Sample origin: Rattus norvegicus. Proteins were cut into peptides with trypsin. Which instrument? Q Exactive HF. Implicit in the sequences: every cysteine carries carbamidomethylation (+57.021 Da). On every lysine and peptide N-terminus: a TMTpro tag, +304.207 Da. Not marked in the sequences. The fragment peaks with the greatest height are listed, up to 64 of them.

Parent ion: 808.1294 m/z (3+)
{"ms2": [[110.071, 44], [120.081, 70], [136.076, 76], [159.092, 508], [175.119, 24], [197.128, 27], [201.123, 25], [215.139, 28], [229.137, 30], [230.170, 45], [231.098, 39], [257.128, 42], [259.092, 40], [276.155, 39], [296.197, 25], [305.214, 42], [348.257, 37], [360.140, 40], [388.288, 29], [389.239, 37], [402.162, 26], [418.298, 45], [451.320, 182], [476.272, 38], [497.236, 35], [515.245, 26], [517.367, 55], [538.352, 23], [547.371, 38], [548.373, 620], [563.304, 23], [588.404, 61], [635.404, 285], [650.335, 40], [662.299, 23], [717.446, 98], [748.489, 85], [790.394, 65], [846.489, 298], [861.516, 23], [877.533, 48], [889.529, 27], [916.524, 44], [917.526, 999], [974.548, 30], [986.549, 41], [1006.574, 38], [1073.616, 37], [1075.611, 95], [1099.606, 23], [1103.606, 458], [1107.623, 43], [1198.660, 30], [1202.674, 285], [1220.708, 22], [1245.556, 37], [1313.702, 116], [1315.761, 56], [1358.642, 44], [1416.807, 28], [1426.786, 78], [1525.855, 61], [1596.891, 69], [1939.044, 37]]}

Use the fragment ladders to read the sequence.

Precursor m/z = 808.1294, charge = 3+, neutral mass = 2421.366 Da.

y series from the C-terminal end, starting value H2O + H+ (19.018):
y1 451.320: +432.302 = K(+304.21)
y2 548.373: +97.053 = P
y3 635.404: +87.031 = S
y4 748.489: +113.085 = L/I
y5 877.533: +129.044 = E
y6 1006.574: +129.041 = E
y7 1107.623: +101.049 = T
y8 1220.708: +113.085 = L/I
The whole peptide (MH+) lies 1201.67 above the last y ion, matching a gap of unknown composition

b ladder (N-terminus first), start = proton (1.007):
b1 418.298: +417.291 = L/I with the terminal +304.21
b2 517.367: +99.069 = V
b3 588.404: +71.037 = A
b4 717.446: +129.042 = E
b5 846.489: +129.043 = E
b6 917.526: +71.037 = A
b7 1103.606: +186.080 = W
b8 1202.674: +99.068 = V
b9 1315.761: +113.087 = L/I
b10 1416.807: +101.046 = T

The peptide in the match is LVAEEAWVLTEELSPK, at 2421.365 Da by calculation. The steps do not tell L from I, so the letters chosen there are not shown by the ladders.

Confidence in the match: 0.99
Interpreted peaks: {"immonium W": 159.092, "int(LT-H2O)": 197.128, "int(LS)": 201.123, "int(LT)": 215.139, "int(TE)": 231.098, "int(EE)": 259.092, "intact tag": 305.214, "int(TEE)": 360.140, "b1": 418.298, "y1": 451.320, "b2": 517.367, "y2": 548.373, "b3": 588.404, "y3": 635.404, "b4": 717.446, "y4": 748.489, "b5": 846.489, "y5": 877.533, "a6": 889.529, "b6": 917.526, "y6": 1006.574, "a7": 1075.611, "b7": 1103.606, "y7": 1107.623, "b8": 1202.674, "y8": 1220.708, "b9": 1315.761, "b10": 1416.807}